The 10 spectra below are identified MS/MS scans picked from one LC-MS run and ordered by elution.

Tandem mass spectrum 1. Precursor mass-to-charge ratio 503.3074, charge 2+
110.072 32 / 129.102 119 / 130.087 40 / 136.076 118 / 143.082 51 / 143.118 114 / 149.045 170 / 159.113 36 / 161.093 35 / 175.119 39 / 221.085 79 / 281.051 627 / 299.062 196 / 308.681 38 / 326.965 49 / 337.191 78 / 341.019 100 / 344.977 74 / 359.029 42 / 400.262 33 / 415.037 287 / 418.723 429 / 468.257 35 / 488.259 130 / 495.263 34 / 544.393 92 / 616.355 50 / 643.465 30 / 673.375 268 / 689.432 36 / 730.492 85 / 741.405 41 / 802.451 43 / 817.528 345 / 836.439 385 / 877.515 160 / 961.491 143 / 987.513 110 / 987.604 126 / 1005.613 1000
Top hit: STSSVLKRK, highly likely
Monoisotopic mass: 1004.5978 Da; Protein match: Selenoprotein S (SELENOS, Q9BQE4); Residues: 144-152
Matched peaks:
y7 817.528
y1-H2O 129.102
y4 544.393
y6 730.492
y1-NH3 130.087
a2 161.093
y7-H2O 2+ 400.262
y5 643.465

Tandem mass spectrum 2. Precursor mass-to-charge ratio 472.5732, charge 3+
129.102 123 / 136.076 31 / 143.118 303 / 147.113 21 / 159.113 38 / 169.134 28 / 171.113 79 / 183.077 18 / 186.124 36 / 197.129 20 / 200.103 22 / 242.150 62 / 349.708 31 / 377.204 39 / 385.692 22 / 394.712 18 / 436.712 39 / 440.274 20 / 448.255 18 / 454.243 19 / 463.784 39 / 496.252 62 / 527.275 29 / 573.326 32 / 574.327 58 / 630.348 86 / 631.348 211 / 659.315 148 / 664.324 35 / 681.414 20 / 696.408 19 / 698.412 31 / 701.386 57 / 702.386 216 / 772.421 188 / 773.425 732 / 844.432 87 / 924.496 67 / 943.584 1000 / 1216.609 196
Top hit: AQYEQDLQHRK, highly likely
Monoisotopic mass: 1414.6953 Da; Protein match: Protein phosphatase 1 regulatory inhibitor subunit 16B (PPP1R16B, Q96T49); Residues: 38-48
Matched peaks:
y9 1216.609
y1-H2O 129.102
y7 924.496
y10-NH3 2+ 664.324
immonium Y 136.076
y8 2+ 527.275
b2 200.103
y1 147.113
y3 440.274
y5 681.414
y7-NH3 2+ 454.243
b2-NH3 183.077

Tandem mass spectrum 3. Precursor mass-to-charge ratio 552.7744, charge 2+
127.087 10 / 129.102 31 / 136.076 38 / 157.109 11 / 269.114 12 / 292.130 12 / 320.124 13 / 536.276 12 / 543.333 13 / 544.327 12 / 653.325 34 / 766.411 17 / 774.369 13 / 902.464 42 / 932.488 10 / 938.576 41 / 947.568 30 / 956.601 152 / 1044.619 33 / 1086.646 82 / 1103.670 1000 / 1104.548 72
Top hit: AMKETFKSY, highly likely
Monoisotopic mass: 1103.5321 Da; Protein match: Glutamine and serine-rich protein 1 (QSER1, Q2KHR3); Residues: 1544-1552
Matched peaks:
y7 902.464
immonium Y 136.076
y6 774.369
y2 269.114

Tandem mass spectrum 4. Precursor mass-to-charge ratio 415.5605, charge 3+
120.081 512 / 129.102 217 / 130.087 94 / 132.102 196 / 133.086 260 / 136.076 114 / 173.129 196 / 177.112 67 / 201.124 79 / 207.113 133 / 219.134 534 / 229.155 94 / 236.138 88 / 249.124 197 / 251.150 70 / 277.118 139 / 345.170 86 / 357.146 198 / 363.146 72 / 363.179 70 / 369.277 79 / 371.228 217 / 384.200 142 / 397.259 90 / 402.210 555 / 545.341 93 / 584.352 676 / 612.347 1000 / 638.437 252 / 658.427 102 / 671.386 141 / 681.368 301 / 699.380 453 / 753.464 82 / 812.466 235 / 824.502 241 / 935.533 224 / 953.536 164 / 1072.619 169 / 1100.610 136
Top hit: GSFEADLKHLK, almost certain
Monoisotopic mass: 1243.6561 Da; Protein match: Methylenetetrahydrofolate reductase (NADPH) (MTHFR, P42898); Residues: 205-215
Matched peaks:
immonium F 120.081
y5 638.437
y7 824.502
y8-H2O 935.533
y1-H2O 129.102
y8 953.536
y9 1100.610
y1-NH3 130.087
y3 397.259
y6 753.464

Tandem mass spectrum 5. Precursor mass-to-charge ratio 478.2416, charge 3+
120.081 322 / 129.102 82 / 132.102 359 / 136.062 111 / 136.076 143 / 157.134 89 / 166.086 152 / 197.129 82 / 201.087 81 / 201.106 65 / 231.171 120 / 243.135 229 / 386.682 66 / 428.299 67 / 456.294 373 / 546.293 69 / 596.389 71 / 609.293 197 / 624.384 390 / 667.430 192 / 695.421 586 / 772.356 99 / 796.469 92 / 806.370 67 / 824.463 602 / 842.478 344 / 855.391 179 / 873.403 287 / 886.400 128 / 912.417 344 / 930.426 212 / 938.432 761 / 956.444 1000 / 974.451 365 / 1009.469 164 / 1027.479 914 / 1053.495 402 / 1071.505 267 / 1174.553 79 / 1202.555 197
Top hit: RPMSHYTTPMVL, almost certain
Monoisotopic mass: 1431.7003 Da; Protein match: Large proline-rich protein BAG6 (BAG6, P46379); Residues: 359-370
Matched peaks:
b8-H2O 956.444
b9-H2O 1053.495
b8 974.451
y1 132.102
b7 873.403
b9 1071.505
b5 609.293
b10 1202.555
b7-H2O 855.391
immonium Y 136.076
y2 231.171
b6 772.356
a10 1174.553
b6 2+ 386.682

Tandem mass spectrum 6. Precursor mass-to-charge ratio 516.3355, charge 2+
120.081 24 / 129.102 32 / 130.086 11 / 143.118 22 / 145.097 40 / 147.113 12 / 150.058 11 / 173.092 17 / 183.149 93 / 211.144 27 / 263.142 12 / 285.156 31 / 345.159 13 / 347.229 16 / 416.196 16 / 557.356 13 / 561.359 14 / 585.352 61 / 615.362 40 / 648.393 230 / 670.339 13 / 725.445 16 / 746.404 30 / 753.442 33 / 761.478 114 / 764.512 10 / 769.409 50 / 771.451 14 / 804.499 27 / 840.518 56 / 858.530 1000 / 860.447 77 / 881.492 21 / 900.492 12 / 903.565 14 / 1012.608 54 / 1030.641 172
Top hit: KVLFLGNLK, highly likely
Monoisotopic mass: 1030.6539 Da; Protein match: Coronin-2A (CORO2A, Q92828); Residues: 227-235
Matched peaks:
y1-H2O 129.102
b2-NH3 211.144
y7 804.499
immonium F 120.081
y8 903.565
y1 147.113
y1-NH3 130.086
Apparently also in the isolation window: ATPLSTLSLK (2+), giving b2 173.092, y3 347.229, y5 561.359, y6 648.393, y7 761.478, y8 858.530

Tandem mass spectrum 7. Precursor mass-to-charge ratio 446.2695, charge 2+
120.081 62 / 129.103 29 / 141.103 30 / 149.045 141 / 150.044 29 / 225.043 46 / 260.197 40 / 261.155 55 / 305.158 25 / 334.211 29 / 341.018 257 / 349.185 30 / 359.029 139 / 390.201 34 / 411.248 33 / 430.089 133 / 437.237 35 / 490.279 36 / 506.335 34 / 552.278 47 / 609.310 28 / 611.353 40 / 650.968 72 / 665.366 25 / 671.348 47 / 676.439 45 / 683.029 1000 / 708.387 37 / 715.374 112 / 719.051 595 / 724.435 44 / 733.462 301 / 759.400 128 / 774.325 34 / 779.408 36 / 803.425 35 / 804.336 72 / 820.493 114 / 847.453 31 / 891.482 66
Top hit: ASGGIFVLK, highly likely
Monoisotopic mass: 890.5226 Da; Protein match: Nuclear pore complex protein Nup160 (NUP160, Q12769); Residues: 234-242
Matched peaks:
y7 733.462
y8 820.493
immonium F 120.081
y6 676.439
y2 260.197
y4 506.335
y1-H2O 129.103

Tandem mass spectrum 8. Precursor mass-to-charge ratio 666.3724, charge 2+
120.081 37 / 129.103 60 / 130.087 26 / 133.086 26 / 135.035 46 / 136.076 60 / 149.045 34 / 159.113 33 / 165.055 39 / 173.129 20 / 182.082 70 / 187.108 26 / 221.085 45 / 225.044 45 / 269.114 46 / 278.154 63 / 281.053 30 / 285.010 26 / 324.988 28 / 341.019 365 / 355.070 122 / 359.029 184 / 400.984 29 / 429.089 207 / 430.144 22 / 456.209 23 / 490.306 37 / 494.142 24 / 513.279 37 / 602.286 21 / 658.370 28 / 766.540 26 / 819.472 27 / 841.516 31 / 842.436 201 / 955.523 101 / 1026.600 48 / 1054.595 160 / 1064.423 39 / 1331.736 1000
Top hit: RIQDTLDLVMK, highly likely
Monoisotopic mass: 1330.7279 Da; Protein match: Protein phosphatase 1 regulatory subunit 36 (PPP1R36, Q96LQ0); Residues: 402-412
Matched peaks:
precursor 1331.736
b7 842.436
b9 1054.595
b8 955.523
y2 278.154
y1-H2O 129.103
a9 1026.600
b4 513.279
y4 490.306
y7 819.472
y1-NH3 130.087

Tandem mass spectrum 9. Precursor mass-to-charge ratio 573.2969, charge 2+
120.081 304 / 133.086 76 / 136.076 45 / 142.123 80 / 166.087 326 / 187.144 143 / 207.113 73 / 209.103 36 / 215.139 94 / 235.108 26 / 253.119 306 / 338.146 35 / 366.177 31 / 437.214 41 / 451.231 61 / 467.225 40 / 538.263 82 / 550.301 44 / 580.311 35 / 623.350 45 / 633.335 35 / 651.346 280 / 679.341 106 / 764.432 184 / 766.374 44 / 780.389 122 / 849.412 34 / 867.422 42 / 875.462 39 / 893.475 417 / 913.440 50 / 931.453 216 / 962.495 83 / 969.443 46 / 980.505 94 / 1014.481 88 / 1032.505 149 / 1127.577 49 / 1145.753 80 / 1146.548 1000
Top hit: ITVEHALESF, almost certain
Monoisotopic mass: 1144.5764 Da; Protein match: Rho family-interacting cell polarization regulator 1 (RIPOR1, Q6ZS17); Residues: 845-854
Matched peaks:
b8 893.475
y1 166.087
y2 253.119
immonium F 120.081
b6 651.346
y8 931.453
b7 764.432
y9 1032.505
a2 187.144
b9 980.505
b2 215.139
b9-H2O 962.495
internal EHAL 451.231
y8-H2O 913.440
a6 623.350
internal VEHA 437.214
internal TVEH 467.225
b8-H2O 875.462
internal HA 209.103
internal EHA 338.146
b5 580.311
b6-H2O 633.335
internal VEH 366.177
y2-H2O 235.108

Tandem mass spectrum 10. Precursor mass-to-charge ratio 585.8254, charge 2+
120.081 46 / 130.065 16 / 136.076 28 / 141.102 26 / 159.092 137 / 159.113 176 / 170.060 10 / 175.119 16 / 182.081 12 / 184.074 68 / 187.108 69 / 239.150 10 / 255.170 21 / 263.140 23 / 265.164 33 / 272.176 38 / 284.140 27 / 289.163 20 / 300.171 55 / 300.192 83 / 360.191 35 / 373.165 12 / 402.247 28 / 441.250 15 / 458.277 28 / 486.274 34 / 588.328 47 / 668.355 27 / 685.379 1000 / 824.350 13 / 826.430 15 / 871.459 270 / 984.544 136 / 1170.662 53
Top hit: SVLWPWINR, almost certain
Monoisotopic mass: 1169.6346 Da; Protein match: Interleukin-1 receptor-associated kinase 1 (IRAK1, P51617); Residues: 68-76
Matched peaks:
y5 685.379
y6 871.459
a2 159.113
immonium W 159.092
y7 984.544
b3 300.192
b2 187.108
internal LW 300.171
y4 588.328
internal LW-CO 272.176
b4 486.274
y3 402.247
a4 458.277
y5-NH3 668.355
internal WP 284.140
y2 289.163
y1 175.119

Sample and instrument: In terms of species, the sample is from Homo sapiens. The sample: material: primary tumor tissue (colon); clinical group: colorectal adenocarcinoma; extract: HLA class I peptides (W6/32 immunoprecipitation). These are peptides measured without any protease digest. MS/MS acquired on Orbitrap Ascend.